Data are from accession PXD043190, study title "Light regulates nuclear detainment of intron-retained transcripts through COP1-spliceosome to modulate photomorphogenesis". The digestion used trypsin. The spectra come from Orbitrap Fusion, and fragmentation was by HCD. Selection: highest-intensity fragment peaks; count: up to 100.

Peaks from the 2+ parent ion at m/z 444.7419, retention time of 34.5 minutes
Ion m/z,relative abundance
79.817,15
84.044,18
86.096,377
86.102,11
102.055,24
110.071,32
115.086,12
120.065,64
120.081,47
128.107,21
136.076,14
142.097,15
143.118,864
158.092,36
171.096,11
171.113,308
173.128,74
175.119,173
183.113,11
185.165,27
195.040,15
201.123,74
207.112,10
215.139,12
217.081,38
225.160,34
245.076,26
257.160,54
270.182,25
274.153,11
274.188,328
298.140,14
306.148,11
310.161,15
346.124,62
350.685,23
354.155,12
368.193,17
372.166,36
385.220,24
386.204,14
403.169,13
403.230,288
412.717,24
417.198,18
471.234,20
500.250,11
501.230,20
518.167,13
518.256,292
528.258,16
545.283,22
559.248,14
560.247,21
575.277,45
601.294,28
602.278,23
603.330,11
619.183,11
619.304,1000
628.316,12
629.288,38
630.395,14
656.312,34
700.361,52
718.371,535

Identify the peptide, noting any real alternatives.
{"GLVTDEVR": "99%"}

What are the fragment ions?
y1 at 175.12, y2 at 274.19, y3 at 403.23, y4 at 518.26, y5 at 619.30, y6 at 718.37, b2 at 171.11, b3 at 270.18, y1-NH3 at 158.09, y2-NH3 at 257.16, y3-H2O at 385.22, y3-NH3 at 386.20, y4-H2O at 500.25, y4-NH3 at 501.23, y5-H2O at 601.29, y5-NH3 at 602.28, y6-H2O at 700.36, y6-H2O²⁺ at 350.69, a2 at 143.12, internal-VT-CO at 173.13, internal-VT-H2O at 183.11, internal-VT at 201.12, internal-TD at 217.08, internal-DE at 245.08, internal-TDE at 346.12, E-H2O immonium at 84.04, L/I immonium at 86.10, E immonium at 102.06

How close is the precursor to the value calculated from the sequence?
The expected m/z is 444.7429, making the error -2.2 ppm.

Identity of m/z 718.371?
Ion y6 is the peak at m/z 718.371: the last 6 residues (VTDEVR), charge 1+.

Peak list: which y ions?
y1, y2, y3, y4, y5 and y6.